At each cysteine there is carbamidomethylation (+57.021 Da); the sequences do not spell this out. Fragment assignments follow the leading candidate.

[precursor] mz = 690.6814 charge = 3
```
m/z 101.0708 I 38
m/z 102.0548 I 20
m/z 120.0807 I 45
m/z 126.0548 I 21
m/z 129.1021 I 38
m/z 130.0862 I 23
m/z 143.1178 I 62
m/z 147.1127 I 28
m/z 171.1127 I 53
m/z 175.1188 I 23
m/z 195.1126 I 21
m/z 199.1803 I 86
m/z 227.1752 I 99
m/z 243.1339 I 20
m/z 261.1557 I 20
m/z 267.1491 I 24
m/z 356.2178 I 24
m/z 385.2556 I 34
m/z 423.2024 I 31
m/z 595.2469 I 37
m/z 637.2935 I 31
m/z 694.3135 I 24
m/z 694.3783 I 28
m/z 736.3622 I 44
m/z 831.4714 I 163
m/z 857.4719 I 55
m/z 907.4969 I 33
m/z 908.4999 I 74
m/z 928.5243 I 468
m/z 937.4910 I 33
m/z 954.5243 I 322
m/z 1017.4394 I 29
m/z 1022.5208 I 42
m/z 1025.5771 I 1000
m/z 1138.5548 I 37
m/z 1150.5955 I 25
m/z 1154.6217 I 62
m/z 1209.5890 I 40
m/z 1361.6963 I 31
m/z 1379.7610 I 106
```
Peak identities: 101.07 Imm-Q, 120.08 Imm-F, 129.10 y1-18, 130.09 y1-17, 147.11 y1, 261.16 y2, 267.15 a2, 423.20 b3, 857.47 y8, 937.49 y9-17, 954.52 y9, 1017.44 b9, 1361.70 y13-17
Candidate: FFQPGDPNNVPPGTIIDNK [good]
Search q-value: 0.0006

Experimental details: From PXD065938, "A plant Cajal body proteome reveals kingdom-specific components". Species of origin: Nicotiana benthamiana. Sample conditions: material: leaf nuclear fractions and isolated Cajal bodies; extract: fluorescence-activated sorted nuclei and particles, crosslink reversed; method: label-free, Orbitrap Exploris 480, top20 HCD; pooled peak list. The protease used was trypsin. Note that fragments of known charge are reported as if singly charged.